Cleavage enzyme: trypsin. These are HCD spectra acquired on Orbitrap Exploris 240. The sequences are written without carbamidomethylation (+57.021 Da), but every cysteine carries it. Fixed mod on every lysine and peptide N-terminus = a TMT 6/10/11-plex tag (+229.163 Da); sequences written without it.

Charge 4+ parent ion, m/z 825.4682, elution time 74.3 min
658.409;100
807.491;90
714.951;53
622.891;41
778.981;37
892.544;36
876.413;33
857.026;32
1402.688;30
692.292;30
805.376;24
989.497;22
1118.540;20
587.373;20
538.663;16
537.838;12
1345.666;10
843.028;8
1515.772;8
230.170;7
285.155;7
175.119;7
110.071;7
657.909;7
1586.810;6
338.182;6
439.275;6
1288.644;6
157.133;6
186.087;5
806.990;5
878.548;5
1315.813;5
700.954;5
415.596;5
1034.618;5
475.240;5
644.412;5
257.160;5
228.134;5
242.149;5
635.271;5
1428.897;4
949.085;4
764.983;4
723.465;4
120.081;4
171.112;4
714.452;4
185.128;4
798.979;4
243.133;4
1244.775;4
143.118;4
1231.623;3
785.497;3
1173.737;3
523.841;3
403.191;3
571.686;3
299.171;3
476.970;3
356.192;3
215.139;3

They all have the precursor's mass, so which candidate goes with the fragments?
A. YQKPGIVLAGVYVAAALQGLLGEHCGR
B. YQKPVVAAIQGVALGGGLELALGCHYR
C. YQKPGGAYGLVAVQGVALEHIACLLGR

YQKPVVAAIQGVALGGGLELALGCHYR (B).

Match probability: 0.99
Marked peaks: b8^2 658.41, b11^2 807.49, b9^2 714.95, b7^2 622.89, b10^2 778.98, b13^2 892.54, y7 876.41, b12^2 857.03, y13 1402.69, y5 692.29, y6 805.38, y8 989.50, y9 1118.54, b6^2 587.37, b5^2 537.84, y12 1345.67, y14 1515.77, whole tag 230.17, internal QGV 285.16, y1 175.12, immonium H 110.07, y15 1586.81, y2 338.18, y11 1288.64, internal AI-CO 157.13, internal QG 186.09, b3 878.55, b8 1315.81, b17^2 1034.62, y3 475.24, internal GVA 228.13, internal IQ 242.15, y4 635.27, b9 1428.90, b14^2 949.09, internal VA 171.11, internal AI 185.13, b11-NH3^2 798.98, internal LE 243.13, b7 1244.78, internal VA-CO 143.12, y10 1231.62, b6 1173.74, y6^2 403.19, internal IQG 299.17, internal QGVA 356.19, internal LE-CO 215.14